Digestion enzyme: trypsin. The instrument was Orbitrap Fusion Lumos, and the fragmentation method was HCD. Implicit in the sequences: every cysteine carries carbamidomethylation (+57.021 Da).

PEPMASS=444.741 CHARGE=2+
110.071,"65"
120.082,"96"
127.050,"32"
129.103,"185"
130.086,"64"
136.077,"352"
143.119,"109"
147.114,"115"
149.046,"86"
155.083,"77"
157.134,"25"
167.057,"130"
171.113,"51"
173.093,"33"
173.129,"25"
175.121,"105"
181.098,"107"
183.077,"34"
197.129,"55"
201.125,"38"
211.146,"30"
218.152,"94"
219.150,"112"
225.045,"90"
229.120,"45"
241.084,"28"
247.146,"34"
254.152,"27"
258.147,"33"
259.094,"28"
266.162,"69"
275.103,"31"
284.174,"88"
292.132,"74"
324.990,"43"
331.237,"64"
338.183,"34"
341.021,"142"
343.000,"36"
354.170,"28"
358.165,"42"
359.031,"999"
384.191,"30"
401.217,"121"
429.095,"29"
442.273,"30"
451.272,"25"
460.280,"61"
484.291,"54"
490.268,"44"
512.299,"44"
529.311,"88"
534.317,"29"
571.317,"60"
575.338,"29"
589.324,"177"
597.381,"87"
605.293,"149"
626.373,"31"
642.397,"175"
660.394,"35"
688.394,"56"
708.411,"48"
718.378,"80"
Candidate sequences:
  EAVEQ[+0.9840]LAK: fairly high, 90%
Chemical formula: C38H65N9O15
Matched intensity: 19%
Measured neutral mass: 887.467 Da
Stretches of unproven order: E1-A2
Interpreted peaks:
- 147.114: y1
- 218.152: y2
- 331.237: y3
- 460.280: y4
- 589.324: y5
- 688.394: y6
- 129.103: y1-H2O
- 130.086: y1-NH3
- 201.125: y2-NH3
- 442.273: y4-H2O
- 571.317: y5-H2O
- 183.077: b2-H2O
- 173.093: a2